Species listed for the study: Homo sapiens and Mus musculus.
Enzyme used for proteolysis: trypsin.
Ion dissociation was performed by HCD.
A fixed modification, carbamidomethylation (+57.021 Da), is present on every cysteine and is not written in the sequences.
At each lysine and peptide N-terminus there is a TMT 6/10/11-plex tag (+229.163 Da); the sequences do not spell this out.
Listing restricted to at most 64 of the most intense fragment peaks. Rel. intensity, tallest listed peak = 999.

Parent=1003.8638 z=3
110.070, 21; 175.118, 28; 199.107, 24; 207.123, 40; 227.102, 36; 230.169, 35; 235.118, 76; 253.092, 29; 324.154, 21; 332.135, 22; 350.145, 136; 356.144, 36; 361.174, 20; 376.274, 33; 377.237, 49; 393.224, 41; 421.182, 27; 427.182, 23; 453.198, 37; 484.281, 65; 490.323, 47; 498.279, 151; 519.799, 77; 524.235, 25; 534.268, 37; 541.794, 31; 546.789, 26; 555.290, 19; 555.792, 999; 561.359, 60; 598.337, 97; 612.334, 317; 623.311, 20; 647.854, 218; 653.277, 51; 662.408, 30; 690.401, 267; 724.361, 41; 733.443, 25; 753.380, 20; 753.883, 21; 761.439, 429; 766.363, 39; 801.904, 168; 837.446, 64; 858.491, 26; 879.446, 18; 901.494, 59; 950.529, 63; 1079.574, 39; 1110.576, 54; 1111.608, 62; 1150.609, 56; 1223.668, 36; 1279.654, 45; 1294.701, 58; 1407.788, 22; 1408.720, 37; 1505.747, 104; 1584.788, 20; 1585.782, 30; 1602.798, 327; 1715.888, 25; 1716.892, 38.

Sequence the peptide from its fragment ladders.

Precursor: m/z 1003.8638; charge: 3+; neutral mass: 3008.570 Da.

Here is the y series, read from the C-terminus and starting from water plus a proton (19.018):
y1 175.118: +156.100 = R
y3 393.224: +218.106 = a gap (could be A + F, in either order)
y5 623.311: +230.087 = a gap (could be E + T, in either order)
y6 724.361: +101.050 = T
y7 837.446: +113.085 = L/I
y8 950.529: +113.083 = L/I
y9 1079.574: +129.045 = E
y10 1150.609: +71.035 = A
y11 1279.654: +129.045 = E
y13 1505.747: +226.093 = a gap (could be E + P, in either order)
y14 1602.798: +97.051 = P
y15 1715.888: +113.090 = L/I
Last y ion to MH+: 1293.69 = an open gap

b ladder as read from the N-terminus, with a proton (1.007) as the base:
b1 377.237: +376.230 = F with the terminal +229.16
b2 490.323: +113.086 = L/I
b3 561.359: +71.036 = A
b4 690.401: +129.042 = E
b5 761.439: +71.038 = A
b6 858.491: +97.052 = P
b8 1110.576: +252.085 = a gap (could be D + H, in either order)
b9 1223.668: +113.092 = L/I
b10 1294.701: +71.033 = A
b11 1407.788: +113.087 = L/I

These singly charged ions give only part of the sequence: FLAEAP<gap 252.085>LALP<gap 226.093>EAELLT<gap 230.087><gap 218.106>R. Read L as L or I.

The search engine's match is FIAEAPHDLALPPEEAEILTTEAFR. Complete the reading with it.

252.085: HD, 252.086 by calculation
226.093: PE, 226.095 by calculation
230.087: TE, 230.090 by calculation
218.106: AF, 218.106 by calculation
Calculated mass 3008.570 Da; observed 3008.570 Da.

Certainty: almost certain, 99%
Annotation: imm H at 110.07; y1 at 175.12; internal-PE-CO at 199.11; internal-PH-CO at 207.12; internal-PE at 227.10; intact tag at 230.17; internal-PH at 235.12; internal-HD at 253.09; internal-PPE at 324.15; internal-PHD at 350.15; internal-PEE at 356.14; b1 at 377.24; y3 at 393.22; internal-APHD at 421.18; internal-PEEA at 427.18; internal-PPEE at 453.20; b2 at 490.32; b7++ at 498.28; internal-PPEEA at 524.24; internal-PHDLA at 534.27; b8-H2O++ at 546.79; b8++ at 555.79; b3 at 561.36; b9++ at 612.33; y5 at 623.31; b10++ at 647.85; internal-PPEEAE at 653.28; a4 at 662.41; b4 at 690.40; y6 at 724.36; a5 at 733.44; y13++ at 753.38; y13++ 13C at 753.88; b5 at 761.44; y14++ at 801.90; y7 at 837.45; b6 at 858.49; y8 at 950.53; y9 at 1079.57; b8 at 1110.58; y10 at 1150.61; b9 at 1223.67; y11 at 1279.65; b10 at 1294.70; b11 at 1407.79; y13 at 1505.75; y14-H2O at 1584.79; y14-NH3 at 1585.78; y14 at 1602.80; y15 at 1715.89; y15 13C at 1716.89